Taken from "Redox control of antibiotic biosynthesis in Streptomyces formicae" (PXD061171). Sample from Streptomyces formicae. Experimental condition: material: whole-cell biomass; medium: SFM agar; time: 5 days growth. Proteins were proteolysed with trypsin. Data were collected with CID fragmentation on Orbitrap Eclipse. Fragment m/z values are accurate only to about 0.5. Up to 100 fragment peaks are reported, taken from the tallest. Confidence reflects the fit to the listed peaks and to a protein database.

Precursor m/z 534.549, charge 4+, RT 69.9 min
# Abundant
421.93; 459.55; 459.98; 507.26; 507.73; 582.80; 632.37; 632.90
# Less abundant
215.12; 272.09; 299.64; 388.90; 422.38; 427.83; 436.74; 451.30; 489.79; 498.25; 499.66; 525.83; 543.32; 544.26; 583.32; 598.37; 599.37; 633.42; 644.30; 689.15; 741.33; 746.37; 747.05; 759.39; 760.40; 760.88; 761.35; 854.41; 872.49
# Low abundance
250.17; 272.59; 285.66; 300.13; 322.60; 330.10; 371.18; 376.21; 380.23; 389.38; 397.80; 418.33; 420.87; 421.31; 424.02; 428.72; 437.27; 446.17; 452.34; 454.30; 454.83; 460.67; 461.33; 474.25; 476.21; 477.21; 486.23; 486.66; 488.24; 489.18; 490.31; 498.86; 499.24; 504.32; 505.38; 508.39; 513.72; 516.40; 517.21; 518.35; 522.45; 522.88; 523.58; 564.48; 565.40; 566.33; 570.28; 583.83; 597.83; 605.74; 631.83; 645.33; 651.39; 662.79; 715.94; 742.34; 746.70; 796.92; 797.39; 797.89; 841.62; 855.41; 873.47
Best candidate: [TMTpro]-HGVPVLAGEVIDTPEAAR
Chance of being right: 99%
Alternative assignments: n/a
Monoisotopic mass: 2134.1707 Da | Intensity explained: 32% | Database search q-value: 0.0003 | From protein: Succinate--CoA ligase [ADP-forming] subunit beta (sucC, A0A291QEH8) | Taxon: Streptomyces formicae | Observed mass: 2134.167 Da | Order not fixed by the main ion series: H1-V3, P4-L6, G8-E9, E15-R18
Peak annotations:
y4+: 446.17
y5+: 543.32
y6+: 644.30
y7+: 759.39
y8+: 872.49
y8++: 436.74
b3+: 598.37
b3++: 299.64
b6++: 454.30
b7++: 489.79
b9++: 582.80
b10++: 632.37
b11++: 689.15
b12++: 746.37
b13++: 796.92
y7-H2O+: 741.33
y5+ iso1: 544.26
b3+ iso1: 599.37
y6+ iso1: 645.33
y8+ iso1: 873.47